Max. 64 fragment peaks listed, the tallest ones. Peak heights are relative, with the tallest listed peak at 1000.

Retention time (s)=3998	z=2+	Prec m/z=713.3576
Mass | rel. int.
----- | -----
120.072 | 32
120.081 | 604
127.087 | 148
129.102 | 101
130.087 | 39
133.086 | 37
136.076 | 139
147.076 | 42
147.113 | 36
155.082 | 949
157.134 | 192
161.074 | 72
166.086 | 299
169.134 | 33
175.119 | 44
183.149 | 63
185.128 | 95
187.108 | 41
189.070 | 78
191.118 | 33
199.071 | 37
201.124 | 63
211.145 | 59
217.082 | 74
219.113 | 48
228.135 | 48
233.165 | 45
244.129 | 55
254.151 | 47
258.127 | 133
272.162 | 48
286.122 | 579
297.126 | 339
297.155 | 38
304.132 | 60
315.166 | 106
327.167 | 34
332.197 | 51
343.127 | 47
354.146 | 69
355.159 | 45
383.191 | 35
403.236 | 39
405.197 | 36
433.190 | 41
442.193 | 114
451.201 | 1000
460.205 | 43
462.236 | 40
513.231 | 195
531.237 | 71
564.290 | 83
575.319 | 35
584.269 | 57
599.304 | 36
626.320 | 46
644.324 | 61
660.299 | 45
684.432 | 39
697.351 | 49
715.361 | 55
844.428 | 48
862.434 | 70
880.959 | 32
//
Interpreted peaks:
m/z 166.086: y1 +F
m/z 297.126: y2 +M
m/z 354.146: y3 +G
m/z 451.201: y4 +P
m/z 564.290: y5 +I
m/z 185.128: b2 +AI
m/z 272.162: b3 +S
m/z 644.324: b7
m/z 715.361: b8 +A
m/z 862.434: b9 +F
m/z 433.190: y4-H2O
m/z 254.151: b3-H2O
m/z 383.191: b4-H2O
m/z 626.320: b7-H2O
m/z 697.351: b8-H2O
m/z 844.428: b9-H2O
m/z 157.134: a2
m/z 127.087: PG-CO internal
m/z 155.082: PG internal
m/z 161.074: GM-CO internal
m/z 183.149: IP-CO internal
m/z 189.070: GM internal
m/z 191.118: AF-CO internal
m/z 199.071: SE-H2O internal
m/z 201.124: IS internal
m/z 211.145: IP internal
m/z 217.082: SE internal
m/z 219.113: AF internal
m/z 228.135: GVA internal
m/z 244.129: SGV internal
m/z 286.122: PGM internal
m/z 315.166: SGVA internal
m/z 332.197: AFI internal
m/z 120.081: Imm-F
Match: AISESGVAFIPGMF
Probability correct: 99%
PTMs: none
Molecular formula: C66H100N14O19S
Monoisotopic mass: 1424.7010 Da
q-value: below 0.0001
Source protein: Carboxylesterase 1F (Ces1f, Q91WU0)
Neutral mass: 1424.701 Da
Peptide ends: one end was not made by the enzyme
Residues whose order the peaks leave open: A1-I2, E4-V7

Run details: The sample analysed here came from Mus musculus. The study examines how loss of complex I subunit NDUFS4, in a mouse model of Leigh syndrome, affects complex I structure, assembly and function. This dataset gives label-free relative quantification of proteins in kidney mitochondrial membranes from wild-type and ndufs4 knockout littermates, with repeated injections of one sample per genotype. Sample details: material: kidney mitochondrial membranes; genotype: wild type; health: healthy; time: age 4-5 weeks. Cleavage enzyme: trypsin. Spectra were acquired by HCD fragmentation; the instrument was Q Exactive HF.